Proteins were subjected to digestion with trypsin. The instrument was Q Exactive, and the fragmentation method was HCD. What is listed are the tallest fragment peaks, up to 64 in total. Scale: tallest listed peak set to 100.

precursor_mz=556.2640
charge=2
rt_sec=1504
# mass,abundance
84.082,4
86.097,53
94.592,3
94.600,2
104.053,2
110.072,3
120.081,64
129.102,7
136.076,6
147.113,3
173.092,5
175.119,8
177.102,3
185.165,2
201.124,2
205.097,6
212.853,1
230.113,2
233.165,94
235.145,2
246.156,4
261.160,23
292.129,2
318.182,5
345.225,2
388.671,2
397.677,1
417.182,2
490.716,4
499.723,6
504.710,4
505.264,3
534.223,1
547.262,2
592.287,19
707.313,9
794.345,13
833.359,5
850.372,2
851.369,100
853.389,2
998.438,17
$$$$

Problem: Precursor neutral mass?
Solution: Subtract 1.00728 from the m/z and multiply the result by 2: 1110.513 Da.

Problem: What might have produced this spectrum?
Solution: LFGSDSC[Carbamidomethyl]VAR, secure

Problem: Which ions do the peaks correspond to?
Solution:
86.097 imm L/I
120.081 imm F
175.119 y1
177.102 int. FG-CO
205.097 int. FG
233.165 a2
246.156 y2
261.160 b2
292.129 int. FGS
318.182 b3
345.225 y3
388.671 y7-H2O(2+)
397.677 y7(2+)
417.182 y8-H2O(2+)
490.716 y9-H2O(2+)
499.723 y9(2+)
547.262 precursor-H2O(2+)
592.287 y5
707.313 y6
794.345 y7
833.359 y8-H2O
851.369 y8
998.438 y9

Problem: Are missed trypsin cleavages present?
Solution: None present.

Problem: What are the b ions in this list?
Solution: b2 and b3.